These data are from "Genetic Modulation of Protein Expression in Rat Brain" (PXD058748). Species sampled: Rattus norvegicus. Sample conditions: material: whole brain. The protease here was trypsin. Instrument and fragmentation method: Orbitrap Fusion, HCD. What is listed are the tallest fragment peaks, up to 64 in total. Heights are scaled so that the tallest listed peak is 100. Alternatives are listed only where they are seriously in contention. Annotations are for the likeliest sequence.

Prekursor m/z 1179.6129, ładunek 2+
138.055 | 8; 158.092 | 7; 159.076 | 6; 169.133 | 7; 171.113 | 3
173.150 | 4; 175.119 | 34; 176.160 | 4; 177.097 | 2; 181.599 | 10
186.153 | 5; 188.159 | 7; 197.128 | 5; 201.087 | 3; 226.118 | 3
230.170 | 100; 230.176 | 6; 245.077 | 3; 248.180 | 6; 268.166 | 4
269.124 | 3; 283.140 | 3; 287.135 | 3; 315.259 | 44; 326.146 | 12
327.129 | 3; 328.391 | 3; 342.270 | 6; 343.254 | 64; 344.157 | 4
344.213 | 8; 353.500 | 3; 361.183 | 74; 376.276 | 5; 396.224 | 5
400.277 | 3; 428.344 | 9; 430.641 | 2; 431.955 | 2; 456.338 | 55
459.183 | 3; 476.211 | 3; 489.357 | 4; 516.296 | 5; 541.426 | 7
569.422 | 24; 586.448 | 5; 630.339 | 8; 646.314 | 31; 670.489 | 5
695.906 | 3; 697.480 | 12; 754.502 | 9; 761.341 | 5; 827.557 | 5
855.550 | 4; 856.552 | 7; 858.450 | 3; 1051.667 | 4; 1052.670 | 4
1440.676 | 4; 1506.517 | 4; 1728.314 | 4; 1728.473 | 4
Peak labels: 158.092 (y1-NH3); 159.076 (internal GT); 169.133 (internal PV-CO); 171.113 (internal VA); 175.119 (y1); 197.128 (internal PV); 201.087 (internal AE); 230.170 (whole tag); 245.077 (internal ED); 268.166 (internal PVA); 287.135 (y2-NH3); 315.259 (a1); 343.254 (b1); 344.157 (y3-NH3); 361.183 (y3); 396.224 (internal PVAQ); 428.344 (a2); 456.338 (b2); 459.183 (y4-NH3); 476.211 (y4); 541.426 (a3); 569.422 (b3); 646.314 (y6); 697.480 (b4); 754.502 (b5); 761.341 (y7); 827.557 (a6); 855.550 (b6); 1051.667 (b8); 1052.670 (b8 isotope)
Assignment: (+229.16)-ILLQGTPVAQM(+15.99)AEDAVDGER
Match probability: 0.99
Modified residues: a TMT 6/10/11-plex tag on the N-terminus and oxidation on M11
Molecular formula: C97[13C]4H169N26[15N]O35S
Monoisotopic mass: 2357.2100 Da
Error: +0.5 ppm
Share of listed intensity explained: 77%